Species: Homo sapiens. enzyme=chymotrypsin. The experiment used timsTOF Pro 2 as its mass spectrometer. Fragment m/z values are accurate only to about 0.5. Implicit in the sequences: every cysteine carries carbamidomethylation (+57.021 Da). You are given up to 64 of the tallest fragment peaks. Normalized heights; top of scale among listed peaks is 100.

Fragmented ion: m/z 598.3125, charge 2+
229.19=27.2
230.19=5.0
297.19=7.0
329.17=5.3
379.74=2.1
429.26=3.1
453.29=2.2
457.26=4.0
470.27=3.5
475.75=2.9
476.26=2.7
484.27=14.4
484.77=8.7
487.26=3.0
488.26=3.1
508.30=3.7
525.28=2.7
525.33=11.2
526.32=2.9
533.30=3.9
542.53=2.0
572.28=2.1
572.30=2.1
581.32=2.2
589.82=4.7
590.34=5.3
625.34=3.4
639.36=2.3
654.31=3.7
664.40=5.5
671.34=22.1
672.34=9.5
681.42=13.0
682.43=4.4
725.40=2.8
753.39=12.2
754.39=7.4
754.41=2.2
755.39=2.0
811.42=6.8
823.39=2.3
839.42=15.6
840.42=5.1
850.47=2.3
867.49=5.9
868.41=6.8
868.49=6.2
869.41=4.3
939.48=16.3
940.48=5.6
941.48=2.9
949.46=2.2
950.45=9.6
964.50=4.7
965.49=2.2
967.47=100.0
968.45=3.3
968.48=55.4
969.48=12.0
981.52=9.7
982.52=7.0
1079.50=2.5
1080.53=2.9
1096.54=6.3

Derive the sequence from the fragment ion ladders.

Precursor m/z 598.3125, charge 2+, neutral mass 1194.610 Da.

y series from the C-terminal end, starting value H2O + H+ (19.018):
y2 229.19: +210.17 = maybe L/I + P; order not shown
y(n) 525.33: +296.14 = a gap that this step does not resolve
y(n) 681.42: +156.09 = R
y(n) 867.49: +186.07 = W
y(n) 981.52: +114.03 = N
y(n) 1096.54: +115.02 = D
Step from the last y ion to MH+: 99.08 = V

Here is the b series, read from the N-terminus and starting from a proton (1.007):
b(n) 329.17: +328.16 = a gap that this step does not resolve
b(n) 671.34: +342.17 = maybe R + W; order not shown
b(n) 839.42: +168.08 = maybe A + P; order not shown
b(n) 967.47: +128.05 = K/Q
(MH+ - H2O) less the final b ion: 210.14 = maybe L/I + P; order not shown

What the steps support is VDNWR<gap 168.08>(K/Q)<gap 210.17>; they leave the rest open.

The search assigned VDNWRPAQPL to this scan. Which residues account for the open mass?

The gap of 168.08 is PA, calculated 168.090.
The gap of 210.17 is PL, calculated 210.137.
Peptide mass: 1194.615 Da (calculated).

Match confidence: 99%
Ion assignments: 229.19 [y2], 329.17 [b3], 484.27 [b8(2+)], 487.26 [a4], 508.30 [y5-NH3], 525.33 [y5], 526.32 [y5 isotope], 654.31 [b5-NH3], 664.40 [y6-NH3], 671.34 [b5], 672.34 [b5 isotope], 681.42 [y6], 682.43 [y6 isotope], 811.42 [a7], 839.42 [b7], 840.42 [b7 isotope], 850.47 [y7-NH3], 867.49 [y7], 939.48 [a8], 949.46 [b8-H2O], 950.45 [b8-NH3], 964.50 [y8-NH3], 965.49 [y8-NH3 isotope], 967.47 [b8], 968.45 [b8 isotope], 981.52 [y8], 982.52 [y8 isotope], 1079.50 [y9-NH3], 1096.54 [y9]